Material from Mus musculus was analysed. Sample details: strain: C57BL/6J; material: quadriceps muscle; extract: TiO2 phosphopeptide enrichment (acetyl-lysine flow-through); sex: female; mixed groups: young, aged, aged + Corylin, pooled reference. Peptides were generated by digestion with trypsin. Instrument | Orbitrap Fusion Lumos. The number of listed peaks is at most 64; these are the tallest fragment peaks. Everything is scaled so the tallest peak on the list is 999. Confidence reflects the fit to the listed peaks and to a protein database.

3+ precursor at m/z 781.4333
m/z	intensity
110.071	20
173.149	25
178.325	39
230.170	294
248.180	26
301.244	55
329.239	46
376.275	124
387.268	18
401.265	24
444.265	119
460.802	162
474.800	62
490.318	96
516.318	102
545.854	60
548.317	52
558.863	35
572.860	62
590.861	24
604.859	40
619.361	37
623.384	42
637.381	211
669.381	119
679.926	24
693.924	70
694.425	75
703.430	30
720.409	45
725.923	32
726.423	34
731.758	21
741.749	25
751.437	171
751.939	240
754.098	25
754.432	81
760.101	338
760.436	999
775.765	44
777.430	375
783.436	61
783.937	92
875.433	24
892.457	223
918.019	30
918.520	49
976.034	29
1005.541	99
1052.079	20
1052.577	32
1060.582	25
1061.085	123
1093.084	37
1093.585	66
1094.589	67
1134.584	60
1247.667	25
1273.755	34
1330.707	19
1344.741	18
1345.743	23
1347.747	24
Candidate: (tmt)-VDK(tmt)FM(ox)IELDGTENK(tmt) [99%]
Modifications: a TMT 6/10/11-plex tag on the N-terminus, a TMT 6/10/11-plex tag on K3, oxidation on M5 and a TMT 6/10/11-plex tag on K14; Elemental formula: C95[13C]12H175N20[15N]3O32S; Monoisotopic mass: 2341.2808 Da; Intensity explained: 45%; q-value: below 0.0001; Organism: Mus musculus; Order not fixed by the main ion series: none
Fragment assignments:
230.170: cleaved tag
301.244: a1
329.239: b1
376.275: y1
401.265: b3 2+
444.265: b2
474.800: b4 2+
490.318: y2
548.317: b5 2+
604.859: b6 2+
619.361: y3
669.381: b7 2+
720.409: y4
725.923: b8 2+
726.423: b8 2+ M+1
760.101: precursor-CH4SO 3+
775.765: precursor-NH3 3+
777.430: y5
783.436: b9 2+
783.937: b9 2+ M+1
875.433: y6-NH3
892.457: y6
1005.541: y7
1134.584: y8
1247.667: y9
1273.755: b7-CH4SO
1330.707: y10-CH4SO